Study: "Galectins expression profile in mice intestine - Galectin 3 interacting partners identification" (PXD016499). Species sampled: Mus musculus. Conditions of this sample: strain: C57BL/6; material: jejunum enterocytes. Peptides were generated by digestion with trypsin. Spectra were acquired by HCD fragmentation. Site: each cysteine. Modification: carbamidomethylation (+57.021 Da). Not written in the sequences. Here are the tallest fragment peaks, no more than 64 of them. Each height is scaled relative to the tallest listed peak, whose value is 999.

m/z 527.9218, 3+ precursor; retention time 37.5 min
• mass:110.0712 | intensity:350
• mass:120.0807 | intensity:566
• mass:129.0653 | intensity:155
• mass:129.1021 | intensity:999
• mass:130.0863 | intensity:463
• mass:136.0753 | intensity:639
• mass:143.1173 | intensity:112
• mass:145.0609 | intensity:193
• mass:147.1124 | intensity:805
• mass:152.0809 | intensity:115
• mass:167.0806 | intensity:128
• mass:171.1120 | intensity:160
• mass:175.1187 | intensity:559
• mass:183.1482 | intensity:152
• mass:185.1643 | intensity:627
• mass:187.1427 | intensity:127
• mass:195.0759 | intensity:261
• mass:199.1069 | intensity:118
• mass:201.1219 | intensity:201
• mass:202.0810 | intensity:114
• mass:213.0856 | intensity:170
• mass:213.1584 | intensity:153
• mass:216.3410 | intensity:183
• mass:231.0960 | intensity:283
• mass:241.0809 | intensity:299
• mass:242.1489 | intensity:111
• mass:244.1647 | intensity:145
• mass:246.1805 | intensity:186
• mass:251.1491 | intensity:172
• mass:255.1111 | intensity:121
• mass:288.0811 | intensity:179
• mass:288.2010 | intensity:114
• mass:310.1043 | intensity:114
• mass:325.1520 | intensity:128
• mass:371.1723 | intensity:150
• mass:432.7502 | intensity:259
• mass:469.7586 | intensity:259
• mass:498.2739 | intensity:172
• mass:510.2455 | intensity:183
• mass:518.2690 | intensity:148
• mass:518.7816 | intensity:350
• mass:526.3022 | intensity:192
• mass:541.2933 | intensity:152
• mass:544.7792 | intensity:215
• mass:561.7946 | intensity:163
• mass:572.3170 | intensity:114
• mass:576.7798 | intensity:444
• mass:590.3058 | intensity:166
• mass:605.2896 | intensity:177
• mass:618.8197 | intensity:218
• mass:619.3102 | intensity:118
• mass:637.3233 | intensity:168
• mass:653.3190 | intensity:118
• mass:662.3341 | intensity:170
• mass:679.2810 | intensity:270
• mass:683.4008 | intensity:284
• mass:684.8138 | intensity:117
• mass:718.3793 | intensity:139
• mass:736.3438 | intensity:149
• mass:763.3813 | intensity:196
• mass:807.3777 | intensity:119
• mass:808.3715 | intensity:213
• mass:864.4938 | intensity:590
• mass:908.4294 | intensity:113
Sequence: EESGGGSNPLQHLEK, 0.99
Molecular formula: C65H104N20O26; Mass error: +0.3 ppm; Matched intensity: 34%; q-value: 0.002; Source protein: Coatomer subunit gamma-1 (Copg1, Q9QZE5); Observed mass: 1580.744 Da; Residues the ladder does not order: G6-N8, P9-Q11, H12-E14
Labelled peaks: 147.1124 y1, 526.3022 y4, 864.4938 y7, 432.7502 y7++, 561.7946 y10++, 590.3058 y11++, 618.8197 y12++, 662.3341 y13++, 129.1021 y1-H2O, 130.0863 y1-NH3, 637.3233 y5-NH3, 241.0809 b2-H2O, 231.0960 a2, 202.0810 internal-SGG, 110.0712 immonium H